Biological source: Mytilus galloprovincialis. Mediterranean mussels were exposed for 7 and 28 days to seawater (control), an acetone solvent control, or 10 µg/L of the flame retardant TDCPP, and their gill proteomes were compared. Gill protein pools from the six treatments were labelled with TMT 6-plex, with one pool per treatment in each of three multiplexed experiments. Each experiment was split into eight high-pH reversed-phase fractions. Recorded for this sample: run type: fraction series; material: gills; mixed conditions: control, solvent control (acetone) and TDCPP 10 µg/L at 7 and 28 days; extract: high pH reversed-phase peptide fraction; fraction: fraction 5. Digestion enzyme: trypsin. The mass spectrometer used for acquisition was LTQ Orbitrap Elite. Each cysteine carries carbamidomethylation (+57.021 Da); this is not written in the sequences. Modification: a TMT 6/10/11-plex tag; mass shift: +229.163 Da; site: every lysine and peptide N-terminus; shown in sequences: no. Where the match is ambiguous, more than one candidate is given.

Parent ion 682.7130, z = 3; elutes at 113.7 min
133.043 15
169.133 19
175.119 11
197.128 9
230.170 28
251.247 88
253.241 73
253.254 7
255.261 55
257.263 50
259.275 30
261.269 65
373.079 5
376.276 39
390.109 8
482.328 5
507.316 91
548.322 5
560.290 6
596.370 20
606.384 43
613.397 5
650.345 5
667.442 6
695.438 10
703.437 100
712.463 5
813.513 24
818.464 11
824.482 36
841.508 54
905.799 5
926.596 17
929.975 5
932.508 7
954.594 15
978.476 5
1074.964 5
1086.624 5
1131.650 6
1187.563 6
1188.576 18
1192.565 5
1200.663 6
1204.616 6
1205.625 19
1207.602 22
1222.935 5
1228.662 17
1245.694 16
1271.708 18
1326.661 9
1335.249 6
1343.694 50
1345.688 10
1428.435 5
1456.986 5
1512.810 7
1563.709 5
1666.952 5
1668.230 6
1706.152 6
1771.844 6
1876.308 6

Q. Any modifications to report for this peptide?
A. No.

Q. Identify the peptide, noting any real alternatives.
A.
1. RINVELCNDPVMK [secure]

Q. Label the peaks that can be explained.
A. imm C(cam) 133.043, PV-CO internal 169.133, PV internal 197.128, intact tag 230.170, y1 376.276, CND internal 390.109, b2-NH3 482.328, y2 507.316, b3-NH3 596.370, y3 606.384, b3 613.397, b4-NH3 695.438, y4 703.437, b4 712.463, a5 813.513, y5 818.464, b5-NH3 824.482, b5 841.508, a6 926.596, y6 932.508, b6 954.594, y8 1205.625, b8 1228.662, b9-NH3 1326.661, b9 1343.694

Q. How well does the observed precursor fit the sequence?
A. Taking 682.7129 as the calculated m/z, the error equals +0.2 ppm.

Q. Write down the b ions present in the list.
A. b3, b4, b5, b6, b8 and b9.

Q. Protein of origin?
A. Tektin (MGAL_10B037938, A0A8B6HQ37), residues 400 to 412.

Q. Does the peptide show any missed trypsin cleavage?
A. 1, located after R1.